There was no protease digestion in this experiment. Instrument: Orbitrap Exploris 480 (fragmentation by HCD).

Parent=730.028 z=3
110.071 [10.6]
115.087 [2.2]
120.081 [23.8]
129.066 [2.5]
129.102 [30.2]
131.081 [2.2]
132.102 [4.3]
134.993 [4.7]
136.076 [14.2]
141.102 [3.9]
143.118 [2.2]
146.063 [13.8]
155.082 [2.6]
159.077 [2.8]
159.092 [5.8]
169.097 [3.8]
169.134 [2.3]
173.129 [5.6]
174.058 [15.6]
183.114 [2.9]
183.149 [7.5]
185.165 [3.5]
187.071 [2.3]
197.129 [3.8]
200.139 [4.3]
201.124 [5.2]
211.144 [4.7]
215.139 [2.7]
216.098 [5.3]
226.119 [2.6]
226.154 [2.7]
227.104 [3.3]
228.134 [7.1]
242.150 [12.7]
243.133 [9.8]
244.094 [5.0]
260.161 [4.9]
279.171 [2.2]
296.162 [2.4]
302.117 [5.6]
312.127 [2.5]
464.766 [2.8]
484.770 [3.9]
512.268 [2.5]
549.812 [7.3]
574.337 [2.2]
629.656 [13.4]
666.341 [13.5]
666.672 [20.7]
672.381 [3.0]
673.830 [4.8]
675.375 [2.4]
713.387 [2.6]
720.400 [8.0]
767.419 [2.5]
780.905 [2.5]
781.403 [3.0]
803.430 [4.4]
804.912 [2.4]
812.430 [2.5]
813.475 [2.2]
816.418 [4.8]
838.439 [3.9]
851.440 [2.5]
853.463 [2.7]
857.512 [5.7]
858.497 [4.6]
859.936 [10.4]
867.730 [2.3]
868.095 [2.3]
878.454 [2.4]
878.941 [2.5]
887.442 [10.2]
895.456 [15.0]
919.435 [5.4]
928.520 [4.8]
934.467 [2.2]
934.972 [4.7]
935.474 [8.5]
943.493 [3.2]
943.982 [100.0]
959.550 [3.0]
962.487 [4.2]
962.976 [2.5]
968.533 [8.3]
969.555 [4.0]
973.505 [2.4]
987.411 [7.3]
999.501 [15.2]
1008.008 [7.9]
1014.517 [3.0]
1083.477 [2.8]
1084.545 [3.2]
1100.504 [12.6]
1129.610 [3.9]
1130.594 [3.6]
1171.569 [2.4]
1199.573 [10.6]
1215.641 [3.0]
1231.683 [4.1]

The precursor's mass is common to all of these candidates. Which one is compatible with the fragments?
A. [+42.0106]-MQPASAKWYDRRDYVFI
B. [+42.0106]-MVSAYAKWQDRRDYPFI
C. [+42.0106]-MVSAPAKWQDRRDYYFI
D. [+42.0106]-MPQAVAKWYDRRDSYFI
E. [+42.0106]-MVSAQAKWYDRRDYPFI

Candidate A, [+42.0106]-MQPASAKWYDRRDYVFI. Count the b and y ions that match: 13 for A, 4 for B, 4 for C, 6 for D and 4 for E.

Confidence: secure, 99%
Fragment assignments:
mz,ion
120.08,imm. F
131.08,AS-CO internal
132.10,y1
136.08,imm. Y
141.10,PA-CO internal
146.06,a1
159.08,AS internal
159.09,imm. W
169.10,PA internal
174.06,b1
200.14,AK internal
226.12,QP internal
279.17,y2
302.12,b2
484.77,y7²⁺
629.66,y15³⁺
780.91,y11²⁺
781.40,y11²⁺ isotope
812.43,y6
816.42,y12²⁺
859.94,y13²⁺
895.46,y14²⁺
934.97,y15-H2O²⁺
935.47,y15-NH3²⁺
943.98,y15²⁺
968.53,y7
999.50,y16-NH3²⁺
1008.01,y16²⁺